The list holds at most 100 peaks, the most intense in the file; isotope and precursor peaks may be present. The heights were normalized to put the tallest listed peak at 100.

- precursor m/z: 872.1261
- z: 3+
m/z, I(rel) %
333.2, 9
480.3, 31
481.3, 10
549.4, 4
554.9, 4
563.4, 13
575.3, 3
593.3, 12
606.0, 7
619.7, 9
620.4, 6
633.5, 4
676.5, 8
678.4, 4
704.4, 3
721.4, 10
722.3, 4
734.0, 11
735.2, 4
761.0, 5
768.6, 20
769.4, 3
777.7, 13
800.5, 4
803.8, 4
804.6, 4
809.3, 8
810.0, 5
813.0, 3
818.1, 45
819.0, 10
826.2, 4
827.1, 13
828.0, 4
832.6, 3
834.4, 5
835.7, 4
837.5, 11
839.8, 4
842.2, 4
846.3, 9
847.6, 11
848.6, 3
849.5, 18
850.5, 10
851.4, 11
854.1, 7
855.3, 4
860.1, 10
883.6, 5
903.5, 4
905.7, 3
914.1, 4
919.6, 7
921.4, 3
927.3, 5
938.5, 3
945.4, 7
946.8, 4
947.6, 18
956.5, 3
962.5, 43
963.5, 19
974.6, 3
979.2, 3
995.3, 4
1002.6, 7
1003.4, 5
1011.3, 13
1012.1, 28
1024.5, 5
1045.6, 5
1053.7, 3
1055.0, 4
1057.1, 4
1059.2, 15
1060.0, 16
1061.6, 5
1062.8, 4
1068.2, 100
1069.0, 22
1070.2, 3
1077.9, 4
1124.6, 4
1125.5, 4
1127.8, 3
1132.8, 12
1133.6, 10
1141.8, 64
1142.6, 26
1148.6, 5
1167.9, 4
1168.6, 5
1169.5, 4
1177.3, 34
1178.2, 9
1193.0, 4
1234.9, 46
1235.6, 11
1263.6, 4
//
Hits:
1) NHIQNAGVQYILDSVIQQLFADK	very strong, 99%
Mods: none | Molecular formula: C117H184N32O36 | Calculated mass: 2613.3551 Da | Error: +0.5 ppm | Bonds covered: 14 of 22 | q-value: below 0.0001 | Taxon: Magallana gigas | Order not shown by the fragments: N1-A6, G7-V8, Q9-Y10, V15-I16
Peak identities:
1068.2  b_19^2
1141.8  b_20^2
1234.9  b_22^2
818.1  b_15-H2O^2 or y_14-H2O^2
962.5  b_9 or y_8
1177.3  b_21^2
480.3  y_4
947.6  b_17^2
849.5  y_7
1059.2  b_19-H2O^2
827.1  y_14^2 or b_15^2
563.4  b_10^2
777.7  b_14^2
593.3  y_5
1132.8  b_20-H2O^2
734.0  b_13^2
721.4  y_6
481.3  y_4 iso1
850.5  y_7 iso1
333.2  y_3
619.7  b_11^2
676.5  b_12^2
834.4  b_8
1148.6  y_10
722.3  y_6 iso1
678.4  b_6
1263.6  y_11

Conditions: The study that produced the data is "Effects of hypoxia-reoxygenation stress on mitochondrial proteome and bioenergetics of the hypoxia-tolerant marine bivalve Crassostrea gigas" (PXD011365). The sample derives from Magallana gigas. Recorded for this sample: material: gill mitochondria; extract: phosphoprotein-enriched mitochondrial proteins. Protease used: trypsin. The fragment scans are low resolution (about ±0.5 m/z).